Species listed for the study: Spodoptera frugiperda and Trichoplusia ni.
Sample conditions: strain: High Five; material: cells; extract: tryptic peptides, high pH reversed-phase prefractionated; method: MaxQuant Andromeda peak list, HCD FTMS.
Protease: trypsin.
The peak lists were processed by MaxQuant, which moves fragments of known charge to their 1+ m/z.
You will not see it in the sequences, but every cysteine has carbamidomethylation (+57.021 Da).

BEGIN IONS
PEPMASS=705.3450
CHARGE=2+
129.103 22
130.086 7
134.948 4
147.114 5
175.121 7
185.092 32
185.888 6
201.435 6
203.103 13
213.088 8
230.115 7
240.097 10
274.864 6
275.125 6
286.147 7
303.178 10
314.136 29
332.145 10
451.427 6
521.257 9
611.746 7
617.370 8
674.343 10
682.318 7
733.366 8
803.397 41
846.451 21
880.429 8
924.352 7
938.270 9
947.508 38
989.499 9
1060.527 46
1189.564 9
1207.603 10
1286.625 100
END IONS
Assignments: 129.103 -> y1-H2O, 130.086 -> y1-NH3, 147.114 -> y1, 185.092 -> b2-H2O, 203.103 -> b2, 314.136 -> b3-H2O, 332.145 -> b3, 846.451 -> y8, 947.508 -> y9, 1060.527 -> y10-H2O, 1189.564 -> y11-H2O, 1207.603 -> y11
Proposed peptides:
  TTEMTTEADAIVK (probable)
PTMs: none
Theoretical neutral mass: 1408.6756 Da
Precursor error: -0.1 ppm
Share of listed intensity explained: 44%
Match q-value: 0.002
Organism: Trichoplusia ni
Observed mass: 1408.675 Da